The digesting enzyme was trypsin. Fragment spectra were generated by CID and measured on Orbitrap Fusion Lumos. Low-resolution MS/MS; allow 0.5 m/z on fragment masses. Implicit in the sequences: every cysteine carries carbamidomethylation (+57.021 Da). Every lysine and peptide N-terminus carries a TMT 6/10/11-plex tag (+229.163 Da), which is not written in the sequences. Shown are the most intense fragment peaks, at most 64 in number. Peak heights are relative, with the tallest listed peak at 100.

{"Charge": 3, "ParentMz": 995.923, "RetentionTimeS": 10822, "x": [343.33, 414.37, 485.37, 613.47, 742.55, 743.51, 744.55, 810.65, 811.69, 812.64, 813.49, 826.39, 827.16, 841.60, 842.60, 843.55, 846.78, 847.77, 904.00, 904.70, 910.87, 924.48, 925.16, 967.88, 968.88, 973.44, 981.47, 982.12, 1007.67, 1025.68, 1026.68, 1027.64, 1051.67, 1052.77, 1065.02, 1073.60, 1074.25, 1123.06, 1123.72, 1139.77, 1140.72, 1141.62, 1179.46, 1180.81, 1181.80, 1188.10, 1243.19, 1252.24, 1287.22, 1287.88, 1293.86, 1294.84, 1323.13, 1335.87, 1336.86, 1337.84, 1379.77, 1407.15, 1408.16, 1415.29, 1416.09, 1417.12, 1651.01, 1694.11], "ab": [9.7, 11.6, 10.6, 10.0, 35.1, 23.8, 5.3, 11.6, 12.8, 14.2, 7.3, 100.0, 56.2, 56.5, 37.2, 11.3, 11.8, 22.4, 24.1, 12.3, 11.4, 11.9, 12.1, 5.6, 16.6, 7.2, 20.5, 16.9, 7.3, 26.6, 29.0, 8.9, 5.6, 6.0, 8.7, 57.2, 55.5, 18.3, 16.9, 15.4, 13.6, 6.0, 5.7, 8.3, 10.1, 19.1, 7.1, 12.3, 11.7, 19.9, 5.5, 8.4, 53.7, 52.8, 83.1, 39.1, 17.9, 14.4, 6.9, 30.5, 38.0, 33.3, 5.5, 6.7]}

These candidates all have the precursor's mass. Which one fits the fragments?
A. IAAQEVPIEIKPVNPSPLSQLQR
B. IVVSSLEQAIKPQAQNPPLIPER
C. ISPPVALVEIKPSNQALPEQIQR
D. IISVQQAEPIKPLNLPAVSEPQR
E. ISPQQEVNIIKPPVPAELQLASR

Candidate A. The matched b and y ions number 23 for A, 3 for B, 3 for C, 3 for D and 3 for E.

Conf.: 99%
Fragment annotation:
ion	m/z
y6	744.55
y9 +PSP	1025.68
y10 +N	1139.77
y12 +PV	1335.87
y14²⁺ +IK	904.00
y18²⁺	1123.06
y21²⁺ +AQE	1287.22
b1 +I	343.33
b2 +A	414.37
b3 +A	485.37
b4 +Q	613.47
b5 +E	742.55
b8 +VPI	1051.67
b9 +E	1180.81
b10 +I	1293.86
b11 +K	1651.01
b11²⁺	826.39
b13²⁺ +PV	924.48
b14²⁺ +N	981.47
y9-H2O	1007.67
y7 or b6	841.60
y17²⁺ or b16²⁺	1073.60
y10 isotope	1140.72